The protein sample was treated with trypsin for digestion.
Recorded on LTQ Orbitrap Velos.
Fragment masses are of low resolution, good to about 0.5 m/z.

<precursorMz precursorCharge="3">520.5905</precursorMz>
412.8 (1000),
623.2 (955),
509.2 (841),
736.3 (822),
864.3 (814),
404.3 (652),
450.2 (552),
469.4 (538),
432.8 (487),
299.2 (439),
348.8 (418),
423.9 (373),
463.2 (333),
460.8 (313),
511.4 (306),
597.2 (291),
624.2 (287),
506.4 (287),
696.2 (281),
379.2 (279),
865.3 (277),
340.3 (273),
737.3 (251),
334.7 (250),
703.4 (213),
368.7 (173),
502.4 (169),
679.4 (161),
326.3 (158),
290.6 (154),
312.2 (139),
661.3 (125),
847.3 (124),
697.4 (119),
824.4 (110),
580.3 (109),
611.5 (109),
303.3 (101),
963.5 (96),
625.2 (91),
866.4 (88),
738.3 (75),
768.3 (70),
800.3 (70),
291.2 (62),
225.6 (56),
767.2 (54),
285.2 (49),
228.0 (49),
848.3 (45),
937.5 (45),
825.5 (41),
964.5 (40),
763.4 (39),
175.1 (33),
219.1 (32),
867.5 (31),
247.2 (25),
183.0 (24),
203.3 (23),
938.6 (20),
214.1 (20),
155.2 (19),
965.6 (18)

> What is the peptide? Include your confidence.
(+26)-KGTHFVQLC(cam)C(cam)QR (very likely)

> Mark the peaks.
175.1 = y1, 303.3 = y2, 463.2 = y3, 623.2 = y4, 312.2 = y4++, 736.3 = y5, 368.7 = y5++, 864.3 = y6, 432.8 = y6++, 963.5 = y7, 703.4 = y11++, 155.2 = b1, 450.2 = b4, 225.6 = b4++, 597.2 = b5, 299.2 = b5++, 696.2 = b6, 348.8 = b6++, 824.4 = b7, 412.8 = b7++, 937.5 = b8, 469.4 = b8++, 847.3 = y6-NH3, 580.3 = b5-NH3, 697.4 = b6 iso1, 737.3 = y5 iso1, 825.5 = b7 iso1, 848.3 = y6-NH3 iso1, 865.3 = y6 iso1, 938.6 = b8 iso1, 964.5 = y7 iso1

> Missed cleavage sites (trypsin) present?
The enzyme failed to cut after K1, giving a count of 1.

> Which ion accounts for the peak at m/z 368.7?
At m/z 368.7 the ion is y5++, which denotes the last 5 residues (LCCQR), charge 2+.

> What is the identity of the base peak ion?
m/z 412.8 is assigned as b7++, that is, the first 7 residues (KGTHFVQ), charge 2+.